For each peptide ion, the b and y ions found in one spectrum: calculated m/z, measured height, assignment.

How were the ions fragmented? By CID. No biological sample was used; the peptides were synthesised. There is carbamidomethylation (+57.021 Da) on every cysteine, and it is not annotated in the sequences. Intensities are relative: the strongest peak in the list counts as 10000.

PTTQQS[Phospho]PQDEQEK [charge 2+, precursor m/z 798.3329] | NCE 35
404.2140 = 200 y3, 428.2140 = 300 b4, 533.2566 = 800 y4, 556.2725 = 400 b5, 648.2835 = 500 y5
699.2827 = 400 y11(2+), 749.8065 = 10000 y12(2+), 776.3421 = 200 y6, 873.3948 = 2000 y7, 948.3823 = 100 b8
1040.3932 = 500 y8, 1063.4092 = 600 b9, 1449.5530 = 100 b12

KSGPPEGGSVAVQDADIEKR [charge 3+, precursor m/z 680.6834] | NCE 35
216.1343 = 200 b2, 273.1557 = 500 b3, 303.2139 = 2100 y2, 330.6874 = 200 y5(2+), 366.2060 = 1000 y6(2+)
370.2085 = 200 b4, 423.7194 = 600 y7(2+), 432.2565 = 600 y3, 448.7273 = 200 b10(2+), 467.2613 = 200 b5
484.2458 = 900 b11(2+), 487.7487 = 700 y8(2+), 533.7800 = 600 b12(2+), 537.2829 = 1600 y9(2+), 545.3406 = 1600 y4
572.8015 = 1000 y10(2+), 596.3038 = 400 b6, 597.8093 = 400 b13(2+), 622.3357 = 200 y11(2+), 653.3253 = 300 b7
655.3228 = 400 b14(2+), 660.3675 = 1600 y5, 665.8517 = 200 y12(2+), 694.3624 = 100 y13(2+), 710.3468 = 200 b8
722.8732 = 600 y14(2+), 731.4046 = 2200 y6, 748.3548 = 800 b16(2+), 787.3945 = 200 y15(2+), 797.3788 = 700 b9
804.8969 = 200 b17(2+), 835.9208 = 2100 y16(2+), 846.4316 = 4199 y7, 869.4182 = 1000 b18(2+), 884.4472 = 2500 y17(2+)
896.4472 = 1700 b10, 912.9579 = 5000 y18(2+), 933.4656 = 300 b19(2+), 956.4739 = 10000 y19(2+), 967.4843 = 3501 b11
974.4902 = 3301 y8, 1066.5527 = 2200 b12, 1073.5586 = 900 y9, 1144.5957 = 700 y10, 1194.6113 = 200 b13
1309.6383 = 400 b14, 1495.7023 = 100 b16

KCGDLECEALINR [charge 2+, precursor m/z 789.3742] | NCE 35
289.1619 = 3301 y2, 346.1544 = 200 b3, 352.1576 = 200 b6(2+), 402.2459 = 2500 y3, 432.1729 = 200 b7(2+)
461.1813 = 2400 b4, 496.6942 = 500 b8(2+), 502.7451 = 300 y8(2+), 515.3300 = 2900 y4, 574.2654 = 900 b5
586.3671 = 4700 y5, 588.7548 = 200 b10(2+), 616.8006 = 300 y10(2+), 702.3183 = 200 b12(2+), 703.3079 = 1899 b6
715.4097 = 2600 y6, 725.3267 = 4700 y12(2+), 863.3386 = 500 b7, 875.4404 = 8901 y7, 992.3812 = 1801 b8
1004.4830 = 7002 y8, 1063.4183 = 1400 b9, 1117.5670 = 9199 y9, 1176.5023 = 1899 b10, 1232.5940 = 1500 y10
1289.5864 = 10000 b11, 1403.6294 = 1000 b12, 1449.6461 = 7300 y12

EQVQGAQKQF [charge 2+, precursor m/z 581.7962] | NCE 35
166.0863 = 723 y1, 258.1085 = 723 b2, 294.1448 = 1687 y2, 311.1714 = 2169 y5(2+), 357.1768 = 602 b3
422.2398 = 3252 y3, 435.2274 = 4939 b8(2+), 453.2456 = 1807 y8(2+), 485.2354 = 3013 b4, 499.2567 = 10000 b9(2+)
517.2749 = 482 y9(2+), 542.2569 = 1445 b5, 550.2984 = 3494 y4, 613.2940 = 723 b6, 621.3355 = 602 y5
678.3569 = 4939 y6, 741.3526 = 1807 b7, 806.4155 = 2048 y7, 869.4476 = 2169 b8, 905.4839 = 2169 y8
997.5061 = 361 b9

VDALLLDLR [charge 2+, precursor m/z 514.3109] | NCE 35
175.1190 = 600 y1, 215.1026 = 1600 b2, 286.1397 = 2500 b3, 288.2030 = 8301 y2, 371.7447 = 1801 y6(2+)
399.2238 = 3301 b4, 403.2299 = 4600 y3, 407.2633 = 400 y7(2+), 625.3920 = 2900 b6, 629.3981 = 10000 y5
740.4189 = 1400 b7, 742.4822 = 2000 y6, 813.5193 = 3899 y7, 853.5029 = 400 b8, 928.5462 = 500 y8

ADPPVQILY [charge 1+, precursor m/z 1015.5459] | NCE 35
536.3079 = 200 y4, 608.3038 = 900 b6, 721.3879 = 5498 b7, 829.4818 = 10000 y7, 834.4720 = 8799 b8

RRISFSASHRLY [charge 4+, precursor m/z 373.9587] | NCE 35
182.0812 = 1277 y1, 213.6504 = 851 b3(2+), 249.4697 = 638 y6(3+), 257.1664 = 638 b4(2+), 295.1652 = 6382 y2
330.7007 = 1277 b5(2+), 338.1823 = 1489 y5(2+), 348.1895 = 1064 b9(3+), 356.5138 = 213 y9(3+), 374.2166 = 213 b6(2+)
400.2232 = 10000 b10(3+), 409.7352 = 7661 b7(2+), 417.2169 = 851 y7(2+), 426.2935 = 425 b3, 437.9179 = 6382 b11(3+)
451.2664 = 4468 y3, 453.2512 = 6597 b8(2+), 490.7511 = 425 y8(2+), 521.7807 = 638 b9(2+), 534.2671 = 425 y9(2+)
588.3253 = 2979 y4, 590.8091 = 213 y10(2+), 675.3573 = 851 y5

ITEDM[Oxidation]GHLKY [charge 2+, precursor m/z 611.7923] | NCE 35
182.0812 = 200 y1, 215.1390 = 1200 b2, 310.1761 = 2600 y2, 344.1816 = 200 b3, 382.6916 = 100 y6(2+)
400.6658 = 200 b7(2+), 423.2602 = 1700 y3, 440.2051 = 200 y7(2+), 457.2078 = 200 b8(2+), 459.2086 = 2000 b4
504.7264 = 2500 y8(2+), 521.2553 = 10000 b9(2+), 555.2502 = 6299 y9(2+), 560.3191 = 1300 y4, 617.3406 = 300 y5
663.2654 = 100 b6, 764.3760 = 3201 y6, 800.3243 = 2500 b7, 879.4029 = 1899 y7, 913.4084 = 4600 b8
1008.4455 = 3701 y8, 1041.5034 = 500 b9, 1109.4932 = 900 y9

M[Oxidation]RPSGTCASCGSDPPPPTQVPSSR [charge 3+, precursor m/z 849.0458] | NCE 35
436.2352 = 100 y8(2+), 446.2358 = 1300 y4, 484.7616 = 800 y9(2+), 533.2880 = 1400 y10(2+), 545.3042 = 500 y5
581.8144 = 10000 y11(2+), 634.7444 = 300 b12(2+), 639.3279 = 300 y12(2+), 673.3628 = 200 y6, 692.2579 = 3601 b13(2+)
711.3546 = 300 y14(2+), 740.7843 = 700 b14(2+), 774.4105 = 400 y7, 789.3107 = 700 b15(2+), 791.3699 = 300 y15(2+)
806.3284 = 200 b7, 837.8371 = 400 b16(2+), 871.4632 = 400 y8, 877.3655 = 200 b8, 964.3975 = 300 b9
968.5160 = 1000 y9, 1000.9166 = 500 b19(2+), 1050.4508 = 1899 b20(2+), 1065.5687 = 1000 y10, 1121.4968 = 300 y22(2+)
1162.6215 = 2100 y11, 1268.4817 = 200 b12, 1277.6484 = 100 y12, 1383.5085 = 2900 b13